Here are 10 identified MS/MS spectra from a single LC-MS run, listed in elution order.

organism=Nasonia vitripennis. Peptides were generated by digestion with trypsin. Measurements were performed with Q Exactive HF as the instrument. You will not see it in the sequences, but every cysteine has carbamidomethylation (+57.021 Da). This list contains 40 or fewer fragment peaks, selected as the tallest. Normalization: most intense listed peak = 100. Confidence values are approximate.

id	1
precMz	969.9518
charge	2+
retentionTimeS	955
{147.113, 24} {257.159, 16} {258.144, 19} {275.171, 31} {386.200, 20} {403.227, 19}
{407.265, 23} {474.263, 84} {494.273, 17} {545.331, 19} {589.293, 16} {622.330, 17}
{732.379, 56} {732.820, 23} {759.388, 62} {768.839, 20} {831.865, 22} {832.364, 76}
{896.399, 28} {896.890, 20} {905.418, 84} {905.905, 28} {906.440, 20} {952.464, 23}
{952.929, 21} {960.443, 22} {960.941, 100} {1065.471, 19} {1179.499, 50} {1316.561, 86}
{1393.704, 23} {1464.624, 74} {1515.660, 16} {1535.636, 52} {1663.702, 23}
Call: KFFAQHNCTTNDAQQK via the M+1 peak, secure, 99%
Modified residues: only the fixed ones | Theoretical neutral mass: 1936.8850 Da | Bonds covered: 12 of 15 | Protein match: Arf-GAP domain-containing protein (100119166, A0A7M7IPK8) | Taxon: Nasonia vitripennis | Residues whose order the peaks leave open: K1-F2, T9-N11
Interpreted peaks: 147.113 y1; 257.159 y2-18; 258.144 y2-17; 275.171 y2; 386.200 y3-17; 403.227 y3; 474.263 y4; 494.273 b4; 589.293 y5; 622.330 b5; 732.820 b12^2; 759.388 b6; 831.865 y14^2; 832.364 b14^2; 896.399 b15^2; 896.890 y15-17^2; 905.418 y8; 960.443 precursor-18^2; 960.941 precursor-17^2; 1065.471 y9; 1179.499 y10; 1316.561 y11; 1464.624 b12; 1515.660 y13; 1663.702 b14

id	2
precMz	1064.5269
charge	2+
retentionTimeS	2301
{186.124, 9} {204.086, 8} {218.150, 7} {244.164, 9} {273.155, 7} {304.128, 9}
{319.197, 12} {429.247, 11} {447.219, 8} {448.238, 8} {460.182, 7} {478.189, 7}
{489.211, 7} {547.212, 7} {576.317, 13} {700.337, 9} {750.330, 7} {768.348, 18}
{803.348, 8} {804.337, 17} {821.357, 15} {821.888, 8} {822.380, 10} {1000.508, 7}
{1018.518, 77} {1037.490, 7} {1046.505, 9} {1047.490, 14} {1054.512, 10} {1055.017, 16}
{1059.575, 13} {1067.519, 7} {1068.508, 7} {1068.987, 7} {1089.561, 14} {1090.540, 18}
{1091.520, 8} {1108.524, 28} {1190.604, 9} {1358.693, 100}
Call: SSFSSSGKPATAPPSAFAETAK via the M+2 peak, probable, 90%
Modified residues: none | Theoretical neutral mass: 2125.0328 Da | Bonds covered: 7 of 21 | Residues whose order the peaks leave open: S1-K8, P9-A10, P13-A18, A21-K22
Interpreted peaks: 186.124 int. GK; 218.150 y2; 273.155 int. SGK; 304.128 b3-18; 319.197 y3; 448.238 y4; 478.189 b5-18; 768.348 b8; 1000.508 y10-18; 1018.518 y10; 1037.490 b11; 1054.512 precursor-18^2; 1055.017 precursor-17^2; 1089.561 y11; 1108.524 b12; 1190.604 y12; 1358.693 y14

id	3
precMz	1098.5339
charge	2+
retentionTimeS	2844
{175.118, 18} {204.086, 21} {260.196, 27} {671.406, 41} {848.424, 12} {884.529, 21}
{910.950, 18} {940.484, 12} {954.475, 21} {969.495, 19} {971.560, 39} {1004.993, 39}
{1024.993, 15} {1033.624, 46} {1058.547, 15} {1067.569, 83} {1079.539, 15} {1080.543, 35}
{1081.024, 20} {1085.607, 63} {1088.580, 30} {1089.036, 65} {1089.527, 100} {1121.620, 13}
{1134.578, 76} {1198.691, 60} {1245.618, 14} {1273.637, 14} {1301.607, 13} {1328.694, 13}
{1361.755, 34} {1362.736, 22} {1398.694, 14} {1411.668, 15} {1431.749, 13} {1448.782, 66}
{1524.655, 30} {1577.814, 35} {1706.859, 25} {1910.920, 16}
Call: GETSNEESYLNSGRPSNLLK via the M+1 peak, secure, 99%
Modified residues: none | Theoretical neutral mass: 2194.0502 Da | Bonds covered: 14 of 19 | Protein match: Adenylate cyclase type 3 (100122644, A0A7M7M7S5) | Taxon: Nasonia vitripennis | Residues whose order the peaks leave open: G1-E2, G13-R14, P15-L18
Interpreted peaks: 260.196 y2; 671.406 y6; 884.529 y8; 910.950 y16^2; 954.475 y17^2; 971.560 y9; 1004.993 y18^2; 1024.993 b19^2; 1085.607 y10; 1089.036 precursor-18^2; 1089.527 precursor-17^2; 1198.691 y11; 1361.755 y12; 1431.749 y13-17; 1448.782 y13; 1524.655 b14; 1577.814 y14; 1706.859 y15

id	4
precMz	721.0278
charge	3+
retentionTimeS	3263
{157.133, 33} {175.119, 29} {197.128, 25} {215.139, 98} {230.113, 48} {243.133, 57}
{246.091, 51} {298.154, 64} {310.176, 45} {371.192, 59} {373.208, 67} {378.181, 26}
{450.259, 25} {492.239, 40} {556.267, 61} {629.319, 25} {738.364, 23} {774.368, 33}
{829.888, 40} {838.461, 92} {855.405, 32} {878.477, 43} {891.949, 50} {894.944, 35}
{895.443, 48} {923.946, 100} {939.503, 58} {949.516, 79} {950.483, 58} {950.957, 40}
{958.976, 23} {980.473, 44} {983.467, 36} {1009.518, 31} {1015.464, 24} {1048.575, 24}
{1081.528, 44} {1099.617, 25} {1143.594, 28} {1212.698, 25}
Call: LEQLQSANHELSAAEEVYK via the M+2 peak, probable, 90%
Modified residues: none | Theoretical neutral mass: 2158.0542 Da | Bonds covered: 6 of 18 | Residues whose order the peaks leave open: L1-E2, L4-Q5, S6-E10, L11-A13, A14-V17, Y18-K19
Interpreted peaks: 215.139 a2; 230.113 int. SAA; 243.133 b2; 310.176 y2; 371.192 b3; 738.364 y6; 774.368 y14^2; 829.888 y15-17^2; 894.944 y16^2; 895.443 y16^2 M+1; 958.976 y17^2; 1009.518 y9

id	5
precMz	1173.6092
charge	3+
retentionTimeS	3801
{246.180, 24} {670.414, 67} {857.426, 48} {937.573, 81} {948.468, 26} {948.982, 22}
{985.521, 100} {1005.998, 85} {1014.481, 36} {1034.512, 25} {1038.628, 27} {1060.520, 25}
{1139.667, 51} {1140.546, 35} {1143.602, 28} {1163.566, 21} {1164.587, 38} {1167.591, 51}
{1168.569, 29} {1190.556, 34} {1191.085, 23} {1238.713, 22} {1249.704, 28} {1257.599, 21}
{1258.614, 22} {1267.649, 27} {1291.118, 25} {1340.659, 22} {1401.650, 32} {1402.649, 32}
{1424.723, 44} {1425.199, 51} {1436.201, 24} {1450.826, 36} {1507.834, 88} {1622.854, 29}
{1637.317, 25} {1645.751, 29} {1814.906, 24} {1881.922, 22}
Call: WRQGETVKPEEQVSLQDGPDVTTPVAPVVEVK via the M+1 peak, probable, 90%
Modified residues: none | Theoretical neutral mass: 3516.8100 Da | Bonds covered: 12 of 31 | Residues whose order the peaks leave open: W1-V7, P9-E11, Q12-Q16, P19-D20, P24-A26, P27-E30, V31-K32
Interpreted peaks: 246.180 y2; 670.414 y6; 857.426 b7; 937.573 y9; 948.468 b16^2; 985.521 b8; 1005.998 b17^2; 1034.512 b18^2; 1038.628 y10; 1139.667 y11; 1140.546 b20^2; 1167.591 precursor-17^3; 1291.118 b23^2; 1340.659 b11; 1424.723 b26^2; 1450.826 y14; 1507.834 y15; 1622.854 y16

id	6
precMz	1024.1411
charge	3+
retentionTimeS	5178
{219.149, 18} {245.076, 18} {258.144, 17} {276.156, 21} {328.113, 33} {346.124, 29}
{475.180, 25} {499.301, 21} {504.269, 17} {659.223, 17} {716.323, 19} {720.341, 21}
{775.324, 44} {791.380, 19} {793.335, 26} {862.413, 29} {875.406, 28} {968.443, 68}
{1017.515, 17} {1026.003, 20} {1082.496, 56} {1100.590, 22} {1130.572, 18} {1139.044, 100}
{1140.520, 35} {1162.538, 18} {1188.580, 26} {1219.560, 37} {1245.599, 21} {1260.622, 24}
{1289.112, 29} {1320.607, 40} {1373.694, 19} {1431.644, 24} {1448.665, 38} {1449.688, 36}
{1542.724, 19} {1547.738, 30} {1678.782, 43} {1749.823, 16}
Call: EDTFSNVLDLGEAMVQTGHYAASEVEEK via the M+1 peak, secure, 99%
Modified residues: none | Theoretical neutral mass: 3068.3921 Da | Bonds covered: 20 of 27 | Residues whose order the peaks leave open: E1-D2, D9-L10, G11-E12, H19-Y20, S23-E24, V25-E26, E27-K28
Interpreted peaks: 245.076 b2; 258.144 y2-18; 276.156 y2; 328.113 b3-18; 346.124 b3; 475.180 b4-18; 504.269 y4; 716.323 y13-17^2; 720.341 y6; 775.324 b7-18; 791.380 y7; 793.335 b7; 862.413 y8; 875.406 y16^2; 968.443 y18^2; 1082.496 y20^2; 1139.044 y21^2; 1162.538 y10; 1188.580 y22^2; 1219.560 y11; 1245.599 y23^2; 1289.112 y24^2; 1320.607 b12; 1431.644 y13-17; 1448.665 y13; 1547.738 y14; 1678.782 y15; 1749.823 b16

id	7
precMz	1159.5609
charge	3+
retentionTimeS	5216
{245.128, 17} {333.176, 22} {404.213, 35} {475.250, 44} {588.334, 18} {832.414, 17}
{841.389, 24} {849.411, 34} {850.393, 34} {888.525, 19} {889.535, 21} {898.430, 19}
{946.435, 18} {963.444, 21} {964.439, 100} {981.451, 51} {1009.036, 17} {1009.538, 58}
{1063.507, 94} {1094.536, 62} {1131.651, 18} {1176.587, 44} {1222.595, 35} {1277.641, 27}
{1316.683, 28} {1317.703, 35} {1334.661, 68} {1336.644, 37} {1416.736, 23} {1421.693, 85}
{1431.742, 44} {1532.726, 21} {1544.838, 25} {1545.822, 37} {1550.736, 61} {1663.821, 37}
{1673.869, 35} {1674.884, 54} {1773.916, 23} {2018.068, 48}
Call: WNNHQSTIIQNFDTLLESGTLVDCTLAAEGK via the M+1 peak, secure, 98%
Modified residues: only the fixed ones | Theoretical neutral mass: 3474.6725 Da | Bonds covered: 18 of 30 | Residues whose order the peaks leave open: W1-I8, F12-T14, C24-T25, E29-K31
Interpreted peaks: 333.176 y3; 404.213 y4; 475.250 y5; 588.334 y6; 832.414 y16^2; 841.389 b14-18^2; 849.411 y8; 850.393 b14^2; 898.430 b15-17^2; 946.435 y9-18; 963.444 b8-18; 964.439 y9; 981.451 b8; 1063.507 y10; 1094.536 b9; 1176.587 y11; 1222.595 b10; 1277.641 y12; 1334.661 y13; 1336.644 b11; 1421.693 y14; 1532.726 y15-18; 1550.736 y15; 1663.821 y16

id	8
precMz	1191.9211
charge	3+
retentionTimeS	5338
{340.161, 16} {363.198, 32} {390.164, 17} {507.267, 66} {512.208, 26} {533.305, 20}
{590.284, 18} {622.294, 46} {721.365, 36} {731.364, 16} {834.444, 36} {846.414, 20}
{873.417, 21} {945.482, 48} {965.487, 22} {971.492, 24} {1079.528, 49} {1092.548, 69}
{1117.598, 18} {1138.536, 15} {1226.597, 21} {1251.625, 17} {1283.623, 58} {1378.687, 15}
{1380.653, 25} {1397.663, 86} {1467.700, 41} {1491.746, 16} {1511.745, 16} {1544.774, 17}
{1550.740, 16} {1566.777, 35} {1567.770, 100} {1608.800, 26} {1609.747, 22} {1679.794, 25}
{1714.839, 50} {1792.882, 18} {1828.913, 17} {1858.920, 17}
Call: FSHPTLYVFPGGQGDAALFGINGFNMLVDGGFAR via the M+1 peak, probable, 90%
Modified residues: none | Theoretical neutral mass: 3571.7347 Da | Bonds covered: 15 of 33 | Residues whose order the peaks leave open: F1-Y7, P10-A17, G20-I21, G30-R34
Interpreted peaks: 340.161 int. PGGQ; 507.267 y5; 512.208 int. PGGQGD; 622.294 y6; 721.365 y7; 834.444 y8; 846.414 b7; 873.417 b17^2; 945.482 b8; 965.487 y9; 1079.528 y10; 1092.548 b9; 1226.597 y11; 1283.623 y12; 1397.663 y13; 1550.740 y15-17; 1567.770 y15; 1714.839 y16; 1858.920 b18

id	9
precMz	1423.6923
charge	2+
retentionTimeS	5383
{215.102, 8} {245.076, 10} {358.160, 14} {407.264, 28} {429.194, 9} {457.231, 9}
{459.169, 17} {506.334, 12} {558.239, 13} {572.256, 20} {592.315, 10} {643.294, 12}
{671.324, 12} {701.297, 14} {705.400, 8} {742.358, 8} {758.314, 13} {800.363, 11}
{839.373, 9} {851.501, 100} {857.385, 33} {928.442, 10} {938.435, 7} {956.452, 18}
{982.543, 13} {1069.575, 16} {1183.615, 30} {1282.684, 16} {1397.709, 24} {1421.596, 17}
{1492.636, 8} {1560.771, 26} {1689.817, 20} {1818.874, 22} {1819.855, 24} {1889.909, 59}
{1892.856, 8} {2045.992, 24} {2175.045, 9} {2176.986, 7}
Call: VDVDELEGVAEEYDVNSMPTFVFIK via the M+1 peak, secure, 99%
Modified residues: none | Theoretical neutral mass: 2844.3415 Da | Bonds covered: 18 of 24 | Residues whose order the peaks leave open: V1-D2, V3-D4, P19-F21, F23-K25
Interpreted peaks: 215.102 b2; 245.076 int. DE; 358.160 int. DEL; 407.264 y3; 429.194 b4; 457.231 int. VDEL; 459.169 int. DVDE; 506.334 y4; 558.239 b5; 592.315 int. PTFVF; 671.324 b6; 705.400 int. PTFVFI; 800.363 b7; 839.373 b8-18; 851.501 y7; 857.385 b8; 938.435 b9-18; 956.452 b9; 982.543 y8; 1069.575 y9; 1183.615 y10; 1282.684 y11; 1397.709 y12; 1560.771 y13; 1689.817 y14; 1818.874 y15; 1889.909 y16; 2045.992 y18; 2175.045 y19

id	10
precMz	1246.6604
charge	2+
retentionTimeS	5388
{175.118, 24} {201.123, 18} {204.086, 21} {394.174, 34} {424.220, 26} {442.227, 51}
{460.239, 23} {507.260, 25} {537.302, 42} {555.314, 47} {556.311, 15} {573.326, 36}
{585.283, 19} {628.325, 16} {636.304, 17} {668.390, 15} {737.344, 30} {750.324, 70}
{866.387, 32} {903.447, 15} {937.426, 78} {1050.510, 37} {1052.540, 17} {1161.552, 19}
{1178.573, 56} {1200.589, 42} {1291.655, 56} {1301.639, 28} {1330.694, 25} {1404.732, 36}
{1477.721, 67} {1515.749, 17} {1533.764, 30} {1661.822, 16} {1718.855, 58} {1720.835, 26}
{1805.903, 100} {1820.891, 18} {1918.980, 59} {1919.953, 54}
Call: ALSSTIISGQEIIQIAETELSCK via the M+1 peak, secure, 99%
Modified residues: only the fixed ones | Theoretical neutral mass: 2490.2887 Da | Bonds covered: 16 of 22 | Protein match: Talin-1 (A0A7M7H5R8) | Taxon: Nasonia vitripennis | Residues whose order the peaks leave open: A1-T5, S21-K23
Interpreted peaks: 201.123 int. LS; 394.174 y3; 442.227 b5-18; 460.239 b5; 507.260 y4; 555.314 b6-18; 573.326 b6; 636.304 y5; 668.390 b7-18; 737.344 y6; 866.387 y7; 903.447 y16^2; 937.426 y8; 1050.510 y9; 1161.552 y10-17; 1178.573 y10; 1291.655 y11; 1404.732 y12; 1515.749 y13-18; 1533.764 y13; 1661.822 y14; 1718.855 y15; 1805.903 y16; 1918.980 y17